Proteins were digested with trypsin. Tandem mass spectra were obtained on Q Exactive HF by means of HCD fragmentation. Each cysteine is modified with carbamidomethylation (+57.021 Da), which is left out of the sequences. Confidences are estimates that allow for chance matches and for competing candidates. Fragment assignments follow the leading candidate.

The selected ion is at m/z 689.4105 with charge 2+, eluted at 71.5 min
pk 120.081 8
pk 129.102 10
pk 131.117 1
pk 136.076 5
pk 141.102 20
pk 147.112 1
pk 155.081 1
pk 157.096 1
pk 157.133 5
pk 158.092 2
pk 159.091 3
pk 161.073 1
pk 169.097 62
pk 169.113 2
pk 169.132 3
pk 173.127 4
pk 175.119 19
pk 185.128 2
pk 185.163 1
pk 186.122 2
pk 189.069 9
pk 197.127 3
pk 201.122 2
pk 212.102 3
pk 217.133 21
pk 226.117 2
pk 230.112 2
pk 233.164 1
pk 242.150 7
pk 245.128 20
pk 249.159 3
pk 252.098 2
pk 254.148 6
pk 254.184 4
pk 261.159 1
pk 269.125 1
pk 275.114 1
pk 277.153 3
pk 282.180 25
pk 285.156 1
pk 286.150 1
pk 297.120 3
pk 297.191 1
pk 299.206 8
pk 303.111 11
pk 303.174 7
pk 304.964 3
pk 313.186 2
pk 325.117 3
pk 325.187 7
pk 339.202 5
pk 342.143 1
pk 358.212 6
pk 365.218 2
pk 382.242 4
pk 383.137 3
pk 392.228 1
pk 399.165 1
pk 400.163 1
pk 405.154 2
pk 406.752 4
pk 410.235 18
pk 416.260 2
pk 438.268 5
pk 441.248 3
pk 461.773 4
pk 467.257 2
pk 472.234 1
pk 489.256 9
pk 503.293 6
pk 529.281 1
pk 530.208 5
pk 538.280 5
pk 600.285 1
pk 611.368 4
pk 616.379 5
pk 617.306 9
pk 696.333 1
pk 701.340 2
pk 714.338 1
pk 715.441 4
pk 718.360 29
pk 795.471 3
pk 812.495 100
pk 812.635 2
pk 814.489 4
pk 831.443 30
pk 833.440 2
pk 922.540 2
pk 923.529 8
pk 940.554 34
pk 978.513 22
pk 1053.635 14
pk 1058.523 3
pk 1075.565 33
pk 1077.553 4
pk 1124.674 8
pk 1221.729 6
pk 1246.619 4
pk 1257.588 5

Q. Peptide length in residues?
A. Its length is 14 residues.

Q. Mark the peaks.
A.
175.119  y1 +R
416.260  y4 +GLA
503.293  y5 +S
616.379  y6 +L
715.441  y7 +V
812.495  y8 +P
406.752  y8^2
940.554  y9 +Q
1053.635  y10 +I
1124.674  y11 +A
1221.729  y12 +P
611.368  y12^2
157.096  b2 +GV
254.148  b3 +P
325.187  b4 +A
438.268  b5 +I
158.092  y1-NH3
795.471  y8-NH3
922.540  y9-H2O
923.529  y9-NH3
461.773  y9-H2O^2
129.102  a2
297.191  a4
242.150  int GLA
282.180  int PAI
313.186  int AIQ
339.202  int IQP
410.235  int PAIQ

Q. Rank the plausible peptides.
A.
- GVPAIQPVLSGLAR	98%

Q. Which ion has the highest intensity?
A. m/z 812.495 is assigned as y8, that is, the last 8 residues (PVLSGLAR), charge 1+.

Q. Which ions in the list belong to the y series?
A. y1, y4, y5, y6, y7, y8, y9, y10, y11 and y12.